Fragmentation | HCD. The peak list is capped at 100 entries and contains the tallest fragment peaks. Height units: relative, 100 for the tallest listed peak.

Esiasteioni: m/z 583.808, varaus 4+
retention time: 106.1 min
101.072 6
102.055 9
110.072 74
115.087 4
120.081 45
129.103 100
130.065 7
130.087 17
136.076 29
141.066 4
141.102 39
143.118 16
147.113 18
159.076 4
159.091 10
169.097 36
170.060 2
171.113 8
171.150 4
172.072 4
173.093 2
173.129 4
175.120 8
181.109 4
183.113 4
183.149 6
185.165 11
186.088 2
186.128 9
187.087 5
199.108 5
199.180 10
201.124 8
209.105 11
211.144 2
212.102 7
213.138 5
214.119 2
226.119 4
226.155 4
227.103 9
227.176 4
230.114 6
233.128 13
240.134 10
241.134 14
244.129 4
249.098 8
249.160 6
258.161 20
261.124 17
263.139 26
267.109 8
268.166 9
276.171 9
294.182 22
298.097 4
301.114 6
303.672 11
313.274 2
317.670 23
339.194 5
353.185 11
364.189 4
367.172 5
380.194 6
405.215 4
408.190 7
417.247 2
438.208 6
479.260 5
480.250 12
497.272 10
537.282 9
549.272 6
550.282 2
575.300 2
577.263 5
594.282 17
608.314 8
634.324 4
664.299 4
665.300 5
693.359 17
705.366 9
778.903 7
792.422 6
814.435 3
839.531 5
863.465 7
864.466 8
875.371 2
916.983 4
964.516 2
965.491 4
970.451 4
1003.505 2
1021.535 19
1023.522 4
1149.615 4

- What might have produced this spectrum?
  - APAVTQHAPYFKGTAVVNGEFK - 0.99

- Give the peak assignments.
  101.07 imm. Q
102.06 imm. E
110.07 imm. H
120.08 imm. F
129.10 y1-H2O
130.09 y1-NH3
136.08 imm. Y
141.07 int GT-H2O
141.10 a2
143.12 int AV-CO
147.11 y1
159.08 int GT
169.10 b2
171.11 int AV
172.07 int NG
173.09 int TA
173.13 int VT-CO
181.11 int HA-CO
183.11 int VT-H2O
201.12 int VT
209.11 int HA
212.10 int TQ-H2O
214.12 int VN
230.11 int TQ
233.13 int PY-CO
240.13 b3
261.12 int PY
268.17 int PAV
276.17 y2-H2O
294.18 y2
301.11 int NGE
353.19 b7²⁺
367.17 int TQH
380.19 b8-NH3²⁺
405.22 y3-H2O
408.19 int PYF
438.21 int TQHA
480.25 y4
497.27 int PAVTQ
577.26 y5-NH3
594.28 y5
693.36 y6
705.37 b7
778.90 y14²⁺
792.42 y7
814.44 y15²⁺
863.47 y8
964.52 y9
1003.51 y10-H2O
1021.54 y10
1149.62 y11

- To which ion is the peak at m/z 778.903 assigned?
  The ion y14²⁺ accounts for m/z 778.903: the last 14 residues (PYFKGTAVVNGEFK), charge 2+.

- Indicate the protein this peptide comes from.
  Thioredoxin-dependent peroxide reductase, mitochondrial (PRDX3, P30048), residues 62 to 83.

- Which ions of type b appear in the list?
  b2, b3 and b7.

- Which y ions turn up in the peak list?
  y1, y2, y4, y5, y6, y7, y8, y9, y10, y11, y14 and y15.